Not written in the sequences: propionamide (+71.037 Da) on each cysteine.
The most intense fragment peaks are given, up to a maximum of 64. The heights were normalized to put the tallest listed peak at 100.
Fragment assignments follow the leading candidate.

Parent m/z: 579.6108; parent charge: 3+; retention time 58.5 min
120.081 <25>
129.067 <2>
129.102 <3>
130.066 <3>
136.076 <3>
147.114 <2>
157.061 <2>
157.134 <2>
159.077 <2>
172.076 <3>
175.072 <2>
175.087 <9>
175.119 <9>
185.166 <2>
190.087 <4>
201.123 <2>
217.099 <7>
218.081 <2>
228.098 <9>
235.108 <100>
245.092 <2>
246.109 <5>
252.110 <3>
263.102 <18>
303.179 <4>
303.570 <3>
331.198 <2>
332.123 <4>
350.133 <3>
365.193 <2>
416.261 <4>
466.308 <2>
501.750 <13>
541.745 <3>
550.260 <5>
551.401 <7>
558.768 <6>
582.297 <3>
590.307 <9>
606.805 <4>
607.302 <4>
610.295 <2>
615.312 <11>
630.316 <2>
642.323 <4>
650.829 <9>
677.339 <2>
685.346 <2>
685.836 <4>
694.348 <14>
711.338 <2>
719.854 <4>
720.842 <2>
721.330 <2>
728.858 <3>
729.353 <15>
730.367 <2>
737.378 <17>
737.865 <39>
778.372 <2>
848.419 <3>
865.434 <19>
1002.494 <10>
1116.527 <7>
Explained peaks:
y1 +R 175.119
y2 +Q 303.179
y3 +I 416.261
y4 +C 590.307
y5 +F 737.378
y6 +Q 865.434
y7 +H 1002.494
y7 2+ 501.750
y8 +N 1116.527
y8 2+ 558.768
y9 2+ +L 615.312
y10 2+ +A 650.829
y11 2+ +S 694.348
y12 2+ +S 737.865
b2 +DF 263.102
b3 +S 350.133
y8-NH3 2+ 550.260
y9-NH3 2+ 606.805
y10-NH3 2+ 642.323
y11-H2O 2+ 685.346
y11-NH3 2+ 685.836
y12-H2O 2+ 728.858
y12-NH3 2+ 729.353
b2-H2O 245.092
b3-H2O 332.123
a2 235.108
internal-SS-H2O 157.061
internal-SA 159.077
internal-SS 175.072
internal-SSA-H2O 228.098
internal-SSA 246.109
internal-NH 252.110
internal-LNH 365.193
Imm-F 120.081
y9-NH3 2+ iso1 607.302
Ranking: {"DFSSALNHQFCIQR": 0.99}
Elemental formula: C75H113N23O23S
Calculated mass: 1735.8100 Da
Precursor error: +0.3 ppm
Protein: N-acetylneuraminate lyase (NPL, Q29RY9)
Position in protein: 238-251
Residues whose order the peaks leave open: D1-F2

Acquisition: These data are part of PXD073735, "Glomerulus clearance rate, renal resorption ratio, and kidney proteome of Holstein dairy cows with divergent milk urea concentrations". Origin (species): Bos taurus. The sample: strain: German Holstein; material: kidney cortex and medulla; medium: total mixed ration, 15% crude protein. Proteolysis: trypsin. Instrument of acquisition: Q Exactive HF.